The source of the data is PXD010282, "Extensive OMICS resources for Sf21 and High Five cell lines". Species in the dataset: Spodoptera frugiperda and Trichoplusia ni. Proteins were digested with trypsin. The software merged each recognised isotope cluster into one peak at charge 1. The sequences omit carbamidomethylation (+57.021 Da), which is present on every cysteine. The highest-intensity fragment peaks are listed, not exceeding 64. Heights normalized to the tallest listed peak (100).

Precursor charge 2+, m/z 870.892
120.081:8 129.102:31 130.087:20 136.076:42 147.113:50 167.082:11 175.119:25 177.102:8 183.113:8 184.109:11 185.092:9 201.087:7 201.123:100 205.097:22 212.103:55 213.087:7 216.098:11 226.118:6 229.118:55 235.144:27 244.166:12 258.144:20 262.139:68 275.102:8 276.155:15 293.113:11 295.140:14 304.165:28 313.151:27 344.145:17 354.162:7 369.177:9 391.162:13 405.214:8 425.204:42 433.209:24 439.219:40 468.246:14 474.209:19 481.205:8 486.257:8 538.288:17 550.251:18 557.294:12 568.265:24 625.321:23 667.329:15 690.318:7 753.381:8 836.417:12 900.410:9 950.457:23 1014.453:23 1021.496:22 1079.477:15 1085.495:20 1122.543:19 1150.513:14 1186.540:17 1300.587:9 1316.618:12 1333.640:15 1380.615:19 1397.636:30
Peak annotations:
| m/z | ion |
|---|---|
| 129.102 | y1-H2O |
| 130.087 | y1-NH3 |
| 136.076 | immonium Y |
| 147.113 | y1 |
| 184.109 | internal-PN-CO |
| 185.092 | internal-DP-CO |
| 201.123 | a2 |
| 212.103 | internal-PN |
| 213.087 | internal-DP |
| 216.098 | internal-NT |
| 229.118 | b2 |
| 262.139 | y2 |
| 295.140 | internal-PNT-H2O |
| 313.151 | internal-PNT |
| 344.145 | b3 |
| 425.204 | y3 |
| 538.288 | y4 |
| 625.321 | y5 |
| 690.318 | y12-H2O²⁺ |
| 753.381 | y6 |
| 836.417 | y7-CH4SO |
| 900.410 | y7 |
| 950.457 | y8-CH4SO |
| 1014.453 | y8 |
| 1021.496 | y9-CH4SO |
| 1085.495 | y9 |
| 1122.543 | y10-CH4SO |
| 1186.540 | y10 |
| 1300.587 | y11 |
| 1333.640 | y12-CH4SO |
| 1380.615 | y12-NH3 |
| 1397.636 | y12 |
Proposed peptide: DLDPNTANM(+15.99)QSLYDK
Estimated probability: 99%
Runners-up: none found
Molecular formula: C72H113N19O29S | Calculated monoisotopic mass: 1739.7672 Da | Matched intensity: 64% | Neutral mass: 1739.769 Da